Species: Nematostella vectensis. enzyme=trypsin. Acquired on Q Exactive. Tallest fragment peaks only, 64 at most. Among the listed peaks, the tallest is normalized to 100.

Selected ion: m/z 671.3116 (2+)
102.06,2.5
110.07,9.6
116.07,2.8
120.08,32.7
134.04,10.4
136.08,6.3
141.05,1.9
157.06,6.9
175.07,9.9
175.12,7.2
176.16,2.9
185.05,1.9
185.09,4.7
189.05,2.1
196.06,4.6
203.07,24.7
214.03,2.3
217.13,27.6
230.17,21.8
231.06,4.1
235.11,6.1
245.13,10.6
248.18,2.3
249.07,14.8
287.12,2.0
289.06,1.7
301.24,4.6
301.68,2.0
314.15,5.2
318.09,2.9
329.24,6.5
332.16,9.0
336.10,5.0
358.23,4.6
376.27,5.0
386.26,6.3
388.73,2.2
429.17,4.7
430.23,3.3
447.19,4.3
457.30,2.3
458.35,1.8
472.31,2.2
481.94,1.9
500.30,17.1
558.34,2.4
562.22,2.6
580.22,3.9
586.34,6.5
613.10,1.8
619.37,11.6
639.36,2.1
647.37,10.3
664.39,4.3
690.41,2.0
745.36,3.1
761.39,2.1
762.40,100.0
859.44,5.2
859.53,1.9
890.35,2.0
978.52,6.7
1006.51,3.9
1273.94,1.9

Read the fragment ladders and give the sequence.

With a charge of 2+, the precursor at m/z 671.3116 amounts to 1340.609 Da as a neutral molecule.

The y series is read from the C-terminus and starts from water plus a proton (19.018):
y1 134.04: +115.02 = D
y2 249.07: +115.03 = D
y3 336.10: +87.03 = S
y5 580.22: +244.12 = a gap that fits F + P, or L/I + M (order open)
Subtracting the last y ion from MH+: 761.40 = residues left unassigned

b series, read from the N-terminus, starting from a proton (1.007):
b1 329.24: +328.23 = V with the terminal +229.16
b2 386.26: +57.02 = G
b3 500.30: +114.04 = N
b4 647.37: +147.07 = F
b5 762.40: +115.03 = D
b6 859.44: +97.04 = P
b7 1006.51: +147.07 = F
Last b -> MH+ - H2O (whole peptide): 317.10 = residues left unassigned

Matched peptide: (tmt)-VGNFDPFSDD. Calculated mass: 1340.609 Da.

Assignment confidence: high
Peaks accounted for:
Imm-F: 120.08
y1: 134.04
int SD-28: 175.07
int SD-18: 185.05
int SD: 203.07
int PF-28: 217.13
tag ion: 230.17
y2-18: 231.06
int FS: 235.11
int PF: 245.13
y2: 249.07
a1: 301.24
int PFS-18: 314.15
y3-18: 318.09
b1: 329.24
int PFS: 332.16
y3: 336.10
b2: 386.26
int DPFS: 447.19
a3: 472.31
b3: 500.30
y5-18: 562.22
y5: 580.22
a4: 619.37
b4: 647.37
b5-17: 745.36
b5: 762.40
b6: 859.44
a7: 978.52
b7: 1006.51